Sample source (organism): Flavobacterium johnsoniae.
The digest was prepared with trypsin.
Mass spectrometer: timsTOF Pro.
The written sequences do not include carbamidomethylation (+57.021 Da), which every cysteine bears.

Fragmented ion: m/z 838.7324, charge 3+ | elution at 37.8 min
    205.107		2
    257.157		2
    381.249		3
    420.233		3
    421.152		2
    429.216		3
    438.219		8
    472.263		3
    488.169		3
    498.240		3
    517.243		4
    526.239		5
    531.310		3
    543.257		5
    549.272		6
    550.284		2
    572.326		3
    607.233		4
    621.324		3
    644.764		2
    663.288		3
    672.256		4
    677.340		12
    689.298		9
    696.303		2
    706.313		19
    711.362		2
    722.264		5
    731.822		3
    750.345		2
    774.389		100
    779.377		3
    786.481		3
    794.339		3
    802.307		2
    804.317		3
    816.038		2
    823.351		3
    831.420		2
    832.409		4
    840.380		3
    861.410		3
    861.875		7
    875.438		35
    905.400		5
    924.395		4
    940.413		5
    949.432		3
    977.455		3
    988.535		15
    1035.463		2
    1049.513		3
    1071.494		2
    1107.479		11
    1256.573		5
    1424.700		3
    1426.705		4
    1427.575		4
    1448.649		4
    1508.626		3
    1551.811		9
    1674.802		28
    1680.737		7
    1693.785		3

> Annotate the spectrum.
429.216 -> b4, 438.219 -> y8^2, 543.257 -> b5, 549.272 -> y4, 677.340 -> y6, 689.298 -> b6-17, 706.313 -> b6, 750.345 -> y14-18^2, 774.389 -> y7, 779.377 -> y15-17^2, 861.410 -> y16^2, 875.438 -> y8, 940.413 -> b8, 977.455 -> y18-18^2, 988.535 -> y9, 1427.575 -> b13, 1508.626 -> b14-18

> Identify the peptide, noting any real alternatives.
1. VNNTNYSFGDEEGVLTPGAYPNR [90%]